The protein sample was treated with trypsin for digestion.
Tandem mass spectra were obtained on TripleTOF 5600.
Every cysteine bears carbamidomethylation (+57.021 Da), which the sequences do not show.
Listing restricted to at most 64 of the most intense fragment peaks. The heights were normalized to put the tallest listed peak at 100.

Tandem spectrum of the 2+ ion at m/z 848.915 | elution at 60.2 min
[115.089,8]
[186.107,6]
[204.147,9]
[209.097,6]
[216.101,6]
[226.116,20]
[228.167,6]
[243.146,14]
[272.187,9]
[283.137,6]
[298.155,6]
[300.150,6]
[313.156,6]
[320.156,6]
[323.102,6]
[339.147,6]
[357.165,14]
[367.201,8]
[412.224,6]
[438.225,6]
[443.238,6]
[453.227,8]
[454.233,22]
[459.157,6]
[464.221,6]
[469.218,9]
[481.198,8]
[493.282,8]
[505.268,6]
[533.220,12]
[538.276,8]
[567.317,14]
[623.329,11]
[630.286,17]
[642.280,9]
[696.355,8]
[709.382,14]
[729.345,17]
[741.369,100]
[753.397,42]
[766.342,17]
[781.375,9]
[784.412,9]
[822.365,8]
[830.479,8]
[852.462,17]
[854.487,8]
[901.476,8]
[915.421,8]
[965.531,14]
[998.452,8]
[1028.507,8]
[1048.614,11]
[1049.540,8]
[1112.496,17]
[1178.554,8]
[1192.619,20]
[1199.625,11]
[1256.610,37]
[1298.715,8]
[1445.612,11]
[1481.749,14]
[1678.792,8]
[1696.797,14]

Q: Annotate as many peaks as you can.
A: 216.101 (b2), 313.156 (b3), 367.201 (y3), 454.233 (y4), 481.198 (b5-NH3), 567.317 (y5), 696.355 (y6), 741.369 (y14++), 753.397 (y7), 852.462 (y8), 965.531 (y9), 1112.496 (b11-H2O), 1199.625 (y11), 1256.610 (y12), 1481.749 (y14)

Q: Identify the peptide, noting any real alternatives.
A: NTPQGSM(+15.99)LVGEISYGK, 99%

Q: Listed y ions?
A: y3, y4, y5, y6, y7, y8, y9, y11, y12 and y14.

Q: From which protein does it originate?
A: Tripeptidyl-peptidase 2 (TPP2, F4JVN6), residues 1080 to 1095; it is shared, with other genes numbering 2.

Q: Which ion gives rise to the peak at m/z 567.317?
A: At m/z 567.317: y5, corresponding to the last 5 residues (ISYGK), charge 1+.

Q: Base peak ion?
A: What appears at m/z 741.369 is y14++, namely the last 14 residues (PQGSMLVGEISYGK), charge 2+.